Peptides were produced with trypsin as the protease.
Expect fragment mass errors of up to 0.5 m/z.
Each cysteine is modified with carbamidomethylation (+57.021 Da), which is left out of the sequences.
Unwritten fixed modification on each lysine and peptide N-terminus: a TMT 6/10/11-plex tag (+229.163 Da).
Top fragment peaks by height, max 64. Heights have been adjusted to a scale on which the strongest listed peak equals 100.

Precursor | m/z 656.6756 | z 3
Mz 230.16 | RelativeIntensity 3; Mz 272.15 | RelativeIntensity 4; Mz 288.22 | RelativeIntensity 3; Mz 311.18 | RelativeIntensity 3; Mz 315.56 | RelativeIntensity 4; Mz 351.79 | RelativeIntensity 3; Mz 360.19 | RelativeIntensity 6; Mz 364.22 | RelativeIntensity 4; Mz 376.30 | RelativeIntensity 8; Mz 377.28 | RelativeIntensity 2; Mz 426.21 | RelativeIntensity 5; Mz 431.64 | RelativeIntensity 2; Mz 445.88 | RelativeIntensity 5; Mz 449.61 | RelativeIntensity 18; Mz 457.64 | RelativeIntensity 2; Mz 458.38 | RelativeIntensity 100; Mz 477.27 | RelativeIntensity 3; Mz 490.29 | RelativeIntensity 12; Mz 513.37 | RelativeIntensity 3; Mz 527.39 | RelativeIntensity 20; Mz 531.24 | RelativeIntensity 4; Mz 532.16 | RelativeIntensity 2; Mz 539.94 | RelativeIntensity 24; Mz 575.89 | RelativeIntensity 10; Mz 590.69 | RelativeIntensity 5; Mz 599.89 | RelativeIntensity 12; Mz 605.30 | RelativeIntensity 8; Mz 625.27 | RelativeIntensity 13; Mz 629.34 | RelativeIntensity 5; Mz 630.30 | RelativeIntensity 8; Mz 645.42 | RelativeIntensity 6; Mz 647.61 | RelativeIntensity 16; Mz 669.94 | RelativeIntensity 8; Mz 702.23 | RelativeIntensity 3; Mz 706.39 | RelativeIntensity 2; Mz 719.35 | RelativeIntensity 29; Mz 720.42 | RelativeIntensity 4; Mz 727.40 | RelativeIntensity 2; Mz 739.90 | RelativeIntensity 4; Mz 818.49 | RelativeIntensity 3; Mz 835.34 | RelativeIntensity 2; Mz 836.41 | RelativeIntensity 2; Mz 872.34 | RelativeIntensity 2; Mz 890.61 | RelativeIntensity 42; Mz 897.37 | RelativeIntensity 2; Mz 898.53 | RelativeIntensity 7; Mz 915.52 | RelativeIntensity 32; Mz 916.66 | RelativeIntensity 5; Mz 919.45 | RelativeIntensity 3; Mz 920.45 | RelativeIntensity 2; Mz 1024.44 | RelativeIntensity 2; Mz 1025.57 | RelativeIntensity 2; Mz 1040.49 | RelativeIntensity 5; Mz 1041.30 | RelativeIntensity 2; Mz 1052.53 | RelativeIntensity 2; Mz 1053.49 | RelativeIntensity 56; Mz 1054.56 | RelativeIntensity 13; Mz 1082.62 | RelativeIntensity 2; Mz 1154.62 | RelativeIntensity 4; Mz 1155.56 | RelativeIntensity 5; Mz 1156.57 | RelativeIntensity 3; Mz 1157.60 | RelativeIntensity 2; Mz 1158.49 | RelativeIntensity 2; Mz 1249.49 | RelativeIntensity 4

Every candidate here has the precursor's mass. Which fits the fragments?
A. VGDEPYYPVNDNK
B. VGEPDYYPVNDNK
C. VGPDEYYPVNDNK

Choice A (VGDEPYYPVNDNK).

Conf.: very high
Labelled peaks: y1 376.30, y2 490.29, y3 605.30, y4 719.35, y4(2+) 360.19, y5 818.49, y6 915.52, y6(2+) 458.38, y7(2+) 539.94, y9(2+) 669.94, b4 630.30, b5 727.40, b6 890.61, b6(2+) 445.88, b7 1053.49, b7(2+) 527.39, b8(2+) 575.89, b9 1249.49, b9(2+) 625.27, b11(2+) 739.90, y1 13C 377.28, y4 13C 720.42, y6 13C 916.66, b7 13C 1054.56